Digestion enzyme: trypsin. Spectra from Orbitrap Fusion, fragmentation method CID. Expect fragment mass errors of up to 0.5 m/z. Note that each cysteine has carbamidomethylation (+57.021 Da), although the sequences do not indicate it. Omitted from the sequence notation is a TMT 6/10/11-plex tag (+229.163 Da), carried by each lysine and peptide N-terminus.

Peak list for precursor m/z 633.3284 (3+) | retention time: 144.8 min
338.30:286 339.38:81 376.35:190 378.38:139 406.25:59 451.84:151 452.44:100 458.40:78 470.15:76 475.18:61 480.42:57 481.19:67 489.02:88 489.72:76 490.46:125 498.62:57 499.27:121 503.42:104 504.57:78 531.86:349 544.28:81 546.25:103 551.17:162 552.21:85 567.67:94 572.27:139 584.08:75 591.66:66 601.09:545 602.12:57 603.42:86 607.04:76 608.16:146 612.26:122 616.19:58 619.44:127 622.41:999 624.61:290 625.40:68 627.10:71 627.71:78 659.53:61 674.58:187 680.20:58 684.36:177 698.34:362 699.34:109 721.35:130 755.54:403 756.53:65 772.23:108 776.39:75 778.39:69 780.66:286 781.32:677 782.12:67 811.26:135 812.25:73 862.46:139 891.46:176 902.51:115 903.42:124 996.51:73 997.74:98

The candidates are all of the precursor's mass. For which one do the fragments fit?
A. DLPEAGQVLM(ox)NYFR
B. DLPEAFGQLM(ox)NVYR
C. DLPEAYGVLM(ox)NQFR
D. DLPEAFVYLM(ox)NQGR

Option B: DLPEAFGQLM(ox)NVYR. Matched b and y ions by option: 7 for A, 15 for B, 7 for C and 9 for D.

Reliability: firm, 99%
Peak assignments: 338.30 y2, 406.25 y6(2+), 458.40 b2, 470.15 y7(2+), 480.42 b7(2+), 544.28 b8(2+), 551.17 y4, 572.27 y9(2+), 601.09 b9(2+), 608.16 y10(2+), 674.58 b10(2+), 684.36 b4, 698.34 y5, 699.34 y5 isotope, 721.35 y12(2+), 755.54 b5, 756.53 b5 isotope, 781.32 b12(2+), 811.26 y6, 812.25 y6 isotope, 862.46 b13(2+), 902.51 b6, 996.51 y8